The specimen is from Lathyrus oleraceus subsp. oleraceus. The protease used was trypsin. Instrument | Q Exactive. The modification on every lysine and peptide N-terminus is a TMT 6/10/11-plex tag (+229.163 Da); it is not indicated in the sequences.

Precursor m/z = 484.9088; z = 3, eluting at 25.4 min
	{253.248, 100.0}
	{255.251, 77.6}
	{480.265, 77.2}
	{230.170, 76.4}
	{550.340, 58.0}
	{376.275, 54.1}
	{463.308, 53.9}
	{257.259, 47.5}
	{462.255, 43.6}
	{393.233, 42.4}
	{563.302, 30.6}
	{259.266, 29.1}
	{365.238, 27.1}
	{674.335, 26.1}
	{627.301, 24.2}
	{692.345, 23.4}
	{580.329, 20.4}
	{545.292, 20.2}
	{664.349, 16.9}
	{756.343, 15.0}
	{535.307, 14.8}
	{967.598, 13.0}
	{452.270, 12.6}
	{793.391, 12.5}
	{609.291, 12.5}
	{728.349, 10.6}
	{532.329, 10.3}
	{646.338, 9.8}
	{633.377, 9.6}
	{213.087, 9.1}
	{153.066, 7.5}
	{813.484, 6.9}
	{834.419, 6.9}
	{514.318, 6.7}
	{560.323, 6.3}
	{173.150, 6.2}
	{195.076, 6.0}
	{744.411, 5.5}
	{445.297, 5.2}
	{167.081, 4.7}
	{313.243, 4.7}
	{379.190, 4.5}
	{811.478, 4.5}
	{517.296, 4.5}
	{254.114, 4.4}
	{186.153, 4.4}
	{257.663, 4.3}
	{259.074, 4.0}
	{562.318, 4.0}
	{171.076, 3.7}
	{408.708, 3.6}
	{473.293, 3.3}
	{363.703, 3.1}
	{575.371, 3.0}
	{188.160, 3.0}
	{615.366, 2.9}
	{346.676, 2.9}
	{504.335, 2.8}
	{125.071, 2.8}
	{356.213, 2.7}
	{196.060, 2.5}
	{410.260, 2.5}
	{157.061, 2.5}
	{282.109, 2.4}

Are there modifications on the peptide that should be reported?
Yes. Modification entry: oxidation on M3 and oxidation on M5.

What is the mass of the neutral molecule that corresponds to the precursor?
Evaluating 3 × (m/z − 1.00728) gives 1451.705 Da.

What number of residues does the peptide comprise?
Residues: 8.

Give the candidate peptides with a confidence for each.
#1 YSM[+15.9949]EM[+15.9949]SSK (0.99)

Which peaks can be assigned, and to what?
230.170 whole tag
365.238 a1
376.275 y1
393.233 b1
445.297 y2-H2O
452.270 a2
462.255 b2-H2O
463.308 y2
480.265 b2
532.329 y3-H2O
550.340 y3
563.302 b3-CH4SO
609.291 b3-H2O
627.301 b3
633.377 y4-CH4SO
692.345 b4-CH4SO
728.349 a4
756.343 b4

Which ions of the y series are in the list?
y1, y2 and y3.

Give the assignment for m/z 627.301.
m/z 627.301 is assigned as b3, that is, the first 3 residues (YSM), charge 1+.

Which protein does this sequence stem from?
Seed linoleate 9S-lipoxygenase-3 (LOX1.3, P09918, Pisum sativum), residues 585 to 592 (not unique: other genes encoding it, 1).